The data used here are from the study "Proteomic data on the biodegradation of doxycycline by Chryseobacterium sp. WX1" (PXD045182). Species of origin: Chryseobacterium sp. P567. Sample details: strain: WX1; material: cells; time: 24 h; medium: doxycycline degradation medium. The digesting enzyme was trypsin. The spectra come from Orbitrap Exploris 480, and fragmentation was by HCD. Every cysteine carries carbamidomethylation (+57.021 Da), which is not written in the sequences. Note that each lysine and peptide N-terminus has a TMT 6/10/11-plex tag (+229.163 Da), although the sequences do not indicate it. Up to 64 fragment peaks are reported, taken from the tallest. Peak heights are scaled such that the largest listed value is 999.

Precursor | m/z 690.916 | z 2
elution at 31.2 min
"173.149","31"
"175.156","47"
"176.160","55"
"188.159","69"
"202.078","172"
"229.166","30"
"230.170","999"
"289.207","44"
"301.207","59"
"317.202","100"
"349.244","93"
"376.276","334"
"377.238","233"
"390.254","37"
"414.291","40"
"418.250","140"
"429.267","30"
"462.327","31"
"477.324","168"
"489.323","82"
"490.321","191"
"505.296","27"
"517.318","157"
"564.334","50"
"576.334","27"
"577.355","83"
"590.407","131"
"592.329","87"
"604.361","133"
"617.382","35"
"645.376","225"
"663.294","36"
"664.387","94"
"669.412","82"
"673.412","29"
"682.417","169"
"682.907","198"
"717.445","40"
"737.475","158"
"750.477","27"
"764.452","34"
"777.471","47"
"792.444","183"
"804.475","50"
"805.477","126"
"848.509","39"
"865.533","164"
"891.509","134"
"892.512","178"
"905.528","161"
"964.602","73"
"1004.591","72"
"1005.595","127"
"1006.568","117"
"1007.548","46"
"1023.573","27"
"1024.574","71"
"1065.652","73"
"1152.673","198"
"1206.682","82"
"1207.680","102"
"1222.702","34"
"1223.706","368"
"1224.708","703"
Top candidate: FLSSINNK
Probability: 99%
Modified residues: only the fixed ones | Elemental formula: C57[13C]8H107N13[15N]2O17 | Calculated monoisotopic mass: 1379.8178 Da | Share of listed intensity explained: 32% | Bond coverage: 7 of 7 | Measured neutral mass: 1379.817 Da | Stretches of unproven order: none
Assigned peaks: y1 376.276, y3 604.361, y4 717.445, y5 804.475, y7 1004.591, b1 377.238, b2 490.321, b3 577.355, b4 664.387, b5 777.471, b6 891.509, a1 349.244, a2 462.327, whole tag 230.170